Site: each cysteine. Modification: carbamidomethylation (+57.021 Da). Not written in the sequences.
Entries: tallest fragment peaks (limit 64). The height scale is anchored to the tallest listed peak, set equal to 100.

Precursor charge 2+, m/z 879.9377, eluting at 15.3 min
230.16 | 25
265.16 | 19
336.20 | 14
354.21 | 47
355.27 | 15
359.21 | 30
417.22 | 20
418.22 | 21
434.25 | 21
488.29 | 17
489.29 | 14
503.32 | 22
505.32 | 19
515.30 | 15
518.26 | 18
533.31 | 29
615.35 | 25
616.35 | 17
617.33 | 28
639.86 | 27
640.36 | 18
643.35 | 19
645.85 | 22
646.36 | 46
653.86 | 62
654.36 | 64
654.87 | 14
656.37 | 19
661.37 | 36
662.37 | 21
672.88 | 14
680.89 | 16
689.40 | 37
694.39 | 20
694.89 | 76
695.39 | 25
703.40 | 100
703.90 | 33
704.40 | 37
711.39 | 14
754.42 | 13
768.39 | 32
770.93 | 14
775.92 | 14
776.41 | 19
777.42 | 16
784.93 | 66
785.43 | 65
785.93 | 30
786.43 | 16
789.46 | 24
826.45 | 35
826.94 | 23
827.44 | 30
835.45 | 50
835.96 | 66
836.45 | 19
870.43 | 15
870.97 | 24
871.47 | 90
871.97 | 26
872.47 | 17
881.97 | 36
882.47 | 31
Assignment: QTFGVQKPEQYVYTA
Certainty: very high, 99%
Other candidates: nothing close
Calculated monoisotopic mass: 1757.8625 Da; Backbone bonds with an ion: 6 of 14; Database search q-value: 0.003; Source protein: Myosin-5 (MYO5, Q04439); Observed mass: 1757.861 Da; Specificity: one end was not made by the enzyme
Interpreted peaks: 230.16 is b2 | 336.20 is y3-H2O | 354.21 is y3 | 355.27 is y3 isotope | 359.21 is b3-H2O | 417.22 is b4-NH3 | 434.25 is b4 | 505.32 is a5 | 515.30 is b5-H2O | 533.31 is b5 | 643.35 is b6-H2O | 661.37 is b6 | 789.46 is b7 | 870.97 is precursor-H2O++

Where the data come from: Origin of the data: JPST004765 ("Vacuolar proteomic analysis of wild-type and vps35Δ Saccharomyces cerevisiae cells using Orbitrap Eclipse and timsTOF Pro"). Taxonomy: Saccharomyces cerevisiae. Recorded for this sample: strain: BY4741; material: isolated vacuoles; genotype: vps35 deletion; time: stationary phase. The proteins had been digested by trypsin. Low-resolution MS/MS; allow 0.5 m/z on fragment masses.